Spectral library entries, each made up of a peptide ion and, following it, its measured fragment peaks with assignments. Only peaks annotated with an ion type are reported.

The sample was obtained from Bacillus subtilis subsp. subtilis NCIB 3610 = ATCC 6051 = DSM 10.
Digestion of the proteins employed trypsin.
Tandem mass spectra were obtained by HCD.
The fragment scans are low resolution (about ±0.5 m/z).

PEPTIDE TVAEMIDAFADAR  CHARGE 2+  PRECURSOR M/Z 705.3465
[201.13, 4441] (b(2))
[246.17, 4668] (y(2))
[272.12, 2821] (b(3))
[401.17, 1645] (b(4))
[579.24, 1449] (y(5))
[650.23, 9999] (y(6))
[651.20, 1956] (y(6)+i)
[765.29, 5726] (y(7))
[766.41, 1083] (y(7)+i)
[878.34, 3634] (y(8))
[879.44, 1572] (y(8)+i)
[1009.50, 3404] (y(9))
[1010.58, 1086] (y(9)+i)
[1138.45, 2019] (y(10))
Confidence in the match: 90%